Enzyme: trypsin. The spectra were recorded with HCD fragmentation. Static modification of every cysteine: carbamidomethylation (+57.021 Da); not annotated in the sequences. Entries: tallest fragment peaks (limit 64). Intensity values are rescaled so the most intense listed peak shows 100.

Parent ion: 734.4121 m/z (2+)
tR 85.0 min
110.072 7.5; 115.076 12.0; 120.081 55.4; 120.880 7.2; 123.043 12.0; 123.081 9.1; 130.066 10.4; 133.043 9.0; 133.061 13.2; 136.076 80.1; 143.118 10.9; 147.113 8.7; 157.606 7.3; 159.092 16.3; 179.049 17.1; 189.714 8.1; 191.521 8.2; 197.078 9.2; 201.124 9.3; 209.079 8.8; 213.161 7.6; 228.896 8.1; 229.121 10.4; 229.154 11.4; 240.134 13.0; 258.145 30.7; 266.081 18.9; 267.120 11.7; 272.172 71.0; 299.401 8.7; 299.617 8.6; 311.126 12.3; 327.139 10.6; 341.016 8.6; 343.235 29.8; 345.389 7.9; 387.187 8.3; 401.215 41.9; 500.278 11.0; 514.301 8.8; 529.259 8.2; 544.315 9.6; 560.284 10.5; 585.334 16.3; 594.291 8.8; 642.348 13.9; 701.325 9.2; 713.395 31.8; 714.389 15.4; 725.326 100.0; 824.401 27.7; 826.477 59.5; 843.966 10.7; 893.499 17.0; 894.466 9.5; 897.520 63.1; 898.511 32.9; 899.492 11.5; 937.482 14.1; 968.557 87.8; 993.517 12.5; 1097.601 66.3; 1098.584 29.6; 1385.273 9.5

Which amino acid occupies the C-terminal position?
That is arginine (R).

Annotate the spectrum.
272.172 y2 +PR, 401.215 y3 +E, 514.301 y4 +L, 585.334 y5 +A, 713.395 y6 +Q, 826.477 y7 +L, 897.520 y8 +A, 968.557 y9 +A, 1097.601 y10 +E, 201.124 b2 +LS, 258.145 b3 +G, 500.278 b5 +LE, 642.348 b7 +AA, 240.134 b3-H2O, 387.187 int. SGLE

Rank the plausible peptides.
LSGLEAALQALEPR
Conf.: 99%

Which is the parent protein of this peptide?
Spectrin, beta, non-erythrocytic 4 (Sptbn4, A0A0G2K677), residues 1068 to 1081; number of other genes with the same peptide: 1.